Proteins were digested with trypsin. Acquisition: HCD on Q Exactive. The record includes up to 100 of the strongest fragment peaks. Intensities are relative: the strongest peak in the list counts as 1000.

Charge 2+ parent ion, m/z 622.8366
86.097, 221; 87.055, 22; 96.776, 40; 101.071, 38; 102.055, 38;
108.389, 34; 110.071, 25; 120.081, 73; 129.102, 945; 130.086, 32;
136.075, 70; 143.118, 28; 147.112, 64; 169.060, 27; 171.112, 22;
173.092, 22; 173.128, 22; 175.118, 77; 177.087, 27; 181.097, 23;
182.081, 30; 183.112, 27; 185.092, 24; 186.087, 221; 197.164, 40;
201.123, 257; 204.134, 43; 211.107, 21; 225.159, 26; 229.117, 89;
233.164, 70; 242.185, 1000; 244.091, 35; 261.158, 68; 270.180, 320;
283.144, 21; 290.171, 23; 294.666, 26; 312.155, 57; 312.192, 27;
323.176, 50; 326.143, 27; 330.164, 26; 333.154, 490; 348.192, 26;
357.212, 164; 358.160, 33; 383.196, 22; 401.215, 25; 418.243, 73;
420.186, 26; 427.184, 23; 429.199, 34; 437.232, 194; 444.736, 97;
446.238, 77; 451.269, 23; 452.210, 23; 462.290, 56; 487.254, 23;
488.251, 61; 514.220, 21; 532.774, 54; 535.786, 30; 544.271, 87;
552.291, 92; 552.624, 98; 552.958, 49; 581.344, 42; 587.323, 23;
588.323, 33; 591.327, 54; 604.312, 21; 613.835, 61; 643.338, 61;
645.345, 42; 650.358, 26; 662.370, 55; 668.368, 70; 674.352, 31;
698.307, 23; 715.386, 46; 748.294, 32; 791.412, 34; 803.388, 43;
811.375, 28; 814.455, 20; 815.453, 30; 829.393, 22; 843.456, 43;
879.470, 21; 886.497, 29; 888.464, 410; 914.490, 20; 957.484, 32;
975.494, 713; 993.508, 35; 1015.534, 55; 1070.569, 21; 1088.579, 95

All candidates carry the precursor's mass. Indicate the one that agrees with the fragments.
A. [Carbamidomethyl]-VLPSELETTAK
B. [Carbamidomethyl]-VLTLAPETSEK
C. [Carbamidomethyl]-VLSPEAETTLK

Answer C: [Carbamidomethyl]-VLSPEAETTLK.

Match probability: 85%
Labelled peaks: a2 (242.185), a1 (129.102), y9 (975.494), y8 (888.464), b2 (270.180), internal LS (201.123), Imm-L/I (86.097), b3 (357.212), y8²⁺ (444.736), y10 (1088.579), y1 (147.112), prec-H2O²⁺ (613.835), y9²⁺ (488.251), y4 (462.290), y6 (662.370), y5 (591.327), y6-NH3²⁺ (323.176), y6-NH3 (645.345), Imm-E (102.055), y7 (791.412), y1-NH3 (130.086), y9-H2O (957.484), y10-H2O²⁺ (535.786), internal LS-H2O (183.112), internal SP (185.092), internal PEAE (427.184), internal LS-CO (173.128), y10-H2O (1070.569)